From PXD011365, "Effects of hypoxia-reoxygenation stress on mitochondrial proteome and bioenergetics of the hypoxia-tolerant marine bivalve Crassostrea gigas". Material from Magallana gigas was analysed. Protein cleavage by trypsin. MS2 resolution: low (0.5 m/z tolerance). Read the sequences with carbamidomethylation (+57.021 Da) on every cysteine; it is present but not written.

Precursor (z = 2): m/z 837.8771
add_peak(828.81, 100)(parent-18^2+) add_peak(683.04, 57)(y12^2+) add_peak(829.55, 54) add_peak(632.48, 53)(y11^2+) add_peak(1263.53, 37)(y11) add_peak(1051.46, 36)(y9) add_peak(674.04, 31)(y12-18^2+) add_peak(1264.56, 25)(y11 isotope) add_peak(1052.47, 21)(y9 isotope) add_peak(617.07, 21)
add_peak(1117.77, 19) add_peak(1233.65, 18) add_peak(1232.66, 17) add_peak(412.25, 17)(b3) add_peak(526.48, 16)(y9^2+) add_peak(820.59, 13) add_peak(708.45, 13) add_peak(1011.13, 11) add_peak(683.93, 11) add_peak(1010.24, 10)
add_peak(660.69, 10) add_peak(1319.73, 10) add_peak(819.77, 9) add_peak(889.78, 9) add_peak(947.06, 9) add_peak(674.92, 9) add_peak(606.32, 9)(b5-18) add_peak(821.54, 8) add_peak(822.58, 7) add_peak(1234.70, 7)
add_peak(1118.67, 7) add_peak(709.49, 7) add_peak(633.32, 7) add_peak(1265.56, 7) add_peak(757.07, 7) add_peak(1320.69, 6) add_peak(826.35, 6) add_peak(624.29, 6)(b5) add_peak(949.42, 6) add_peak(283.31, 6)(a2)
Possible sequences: {"FYTPDPGMLDEFSR": "60%"}
Neutral mass: 1673.740 Da